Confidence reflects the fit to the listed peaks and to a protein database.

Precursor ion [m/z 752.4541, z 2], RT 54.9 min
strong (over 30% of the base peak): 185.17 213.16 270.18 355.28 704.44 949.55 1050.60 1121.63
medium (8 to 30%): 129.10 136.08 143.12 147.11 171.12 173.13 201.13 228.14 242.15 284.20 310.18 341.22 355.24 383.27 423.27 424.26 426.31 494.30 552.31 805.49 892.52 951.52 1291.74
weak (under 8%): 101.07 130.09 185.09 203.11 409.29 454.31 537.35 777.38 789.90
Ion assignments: 129.10 -> y1-H2O | 130.09 -> y1-NH3 | 136.08 -> immonium Y | 143.12 -> int. LG-CO | 147.11 -> y1 | 171.12 -> int. LG | 185.17 -> a2 | 213.16 -> b2 | 242.15 -> int. GLA | 270.18 -> b3 | 284.20 -> int. LGL | 310.18 -> y2 | 355.24 -> int. LGLA | 355.28 -> a4 | 383.27 -> b4 | 423.27 -> y3 | 426.31 -> a5 | 454.31 -> b5 | 494.30 -> y4 | 537.35 -> b6-H2O | 552.31 -> y11-H2O^2+ | 704.44 -> y6 | 805.49 -> y7 | 892.52 -> y8 | 949.55 -> y9 | 1050.60 -> y10 | 1121.63 -> y11 | 1291.74 -> y13
Rank 1: VLGLATGSTPIALYK 0.99
Molecular formula: C70H118N16O20
Calculated monoisotopic mass: 1502.8708 Da
Explained intensity: 86%
Backbone bonds with an ion: 12 of 14
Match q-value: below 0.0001
Stretches of unproven order: V1-L2, P10-I11

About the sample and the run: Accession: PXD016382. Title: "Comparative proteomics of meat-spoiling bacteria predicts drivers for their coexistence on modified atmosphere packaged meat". Experimental condition: material: bacterial cells; medium: meat simulation medium; time: exponential growth phase. Protein digestion was performed with trypsin. Recorded with HCD fragmentation (instrument: Q Exactive HF-X).